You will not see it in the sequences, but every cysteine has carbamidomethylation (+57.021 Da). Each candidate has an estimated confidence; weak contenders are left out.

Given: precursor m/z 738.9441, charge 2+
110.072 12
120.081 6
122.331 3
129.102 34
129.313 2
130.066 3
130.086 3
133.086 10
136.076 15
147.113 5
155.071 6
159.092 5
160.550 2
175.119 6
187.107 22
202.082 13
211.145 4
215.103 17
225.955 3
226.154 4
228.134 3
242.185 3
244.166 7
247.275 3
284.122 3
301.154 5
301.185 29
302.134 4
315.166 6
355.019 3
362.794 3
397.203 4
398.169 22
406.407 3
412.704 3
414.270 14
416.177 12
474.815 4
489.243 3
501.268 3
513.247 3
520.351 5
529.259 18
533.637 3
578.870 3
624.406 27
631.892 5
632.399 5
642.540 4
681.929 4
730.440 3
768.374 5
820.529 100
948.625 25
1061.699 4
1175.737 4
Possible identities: {"N[+0.9840]VSNLKPVPLIGPK": 0.99}
Elemental formula: C68H117N17O19 | Error: +1.7 ppm | Intensity explained: 77% | Bonds covered: 10 of 13 | Protein match: Saccharopine dehydrogenase-like oxidoreductase (SCCPDH, Q8NBX0) | Protein's organism: Homo sapiens | Residues the ladder does not order: N1-V2, P7-V8, P9-L10
Peaks accounted for: 147.113 y(1), 244.166 y(2), 301.185 y(3), 414.270 y(4), 624.406 y(6), 820.529 y(8), 948.625 y(9), 474.815 y(9) 2+, 1061.699 y(10), 1175.737 y(11), 631.892 y(12) 2+, 215.103 b(2), 302.134 b(3), 416.177 b(4), 529.259 b(5), 129.102 y(1)-H2O, 130.086 y(1)-NH3, 226.154 y(2)-H2O, 284.122 b(3)-H2O, 398.169 b(4)-H2O, 187.107 a(2), 501.268 a(5), 202.082 int SN, 211.145 int PL, 228.134 int NL, 242.185 int LK, 315.166 int SNL, 520.351 int PVPLI, 632.399 y(12) 2+ 13C

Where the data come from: Source species: Homo sapiens. Sample conditions: material: ejaculated spermatozoa. Peptides were produced with trypsin as the protease. Which fragmentation method? HCD.